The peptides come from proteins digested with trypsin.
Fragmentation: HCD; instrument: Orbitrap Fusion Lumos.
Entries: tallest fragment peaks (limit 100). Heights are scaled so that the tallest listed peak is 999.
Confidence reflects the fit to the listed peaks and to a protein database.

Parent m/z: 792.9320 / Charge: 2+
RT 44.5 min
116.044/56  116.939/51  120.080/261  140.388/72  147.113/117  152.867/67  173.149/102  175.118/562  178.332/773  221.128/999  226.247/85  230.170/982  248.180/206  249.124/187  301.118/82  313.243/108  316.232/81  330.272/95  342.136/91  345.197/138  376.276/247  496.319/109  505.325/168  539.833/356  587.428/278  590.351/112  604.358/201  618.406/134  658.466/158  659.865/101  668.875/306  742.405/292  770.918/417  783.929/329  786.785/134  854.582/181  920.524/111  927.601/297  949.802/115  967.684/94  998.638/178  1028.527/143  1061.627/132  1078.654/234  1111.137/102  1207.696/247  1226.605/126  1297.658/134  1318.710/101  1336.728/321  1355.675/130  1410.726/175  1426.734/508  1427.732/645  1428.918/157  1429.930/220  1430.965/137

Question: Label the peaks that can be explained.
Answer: 175.118 y1 +R | 496.319 y6^2+ | 1078.654 y7 +S | 539.833 y7^2+ | 1207.696 y8 +E | 604.358 y8^2+ | 1336.728 y9 +E | 668.875 y9^2+ | 742.405 y10^2+ +F | 249.124 b2 +TF | 1226.605 b8 | 1297.658 b9 +A | 1410.726 b10 +L | 1061.627 y7-NH3 | 1318.710 y9-H2O | 659.865 y9-H2O^2+ | 221.128 a2 | 783.929 prec-H2O^2+ | 120.080 immonium F | 230.170 whole tag

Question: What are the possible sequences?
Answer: TFEESFQK(+229.16)ALR (confidence 99%)

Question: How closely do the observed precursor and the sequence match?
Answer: We calculate m/z 792.9328, so the error is -1.0 ppm.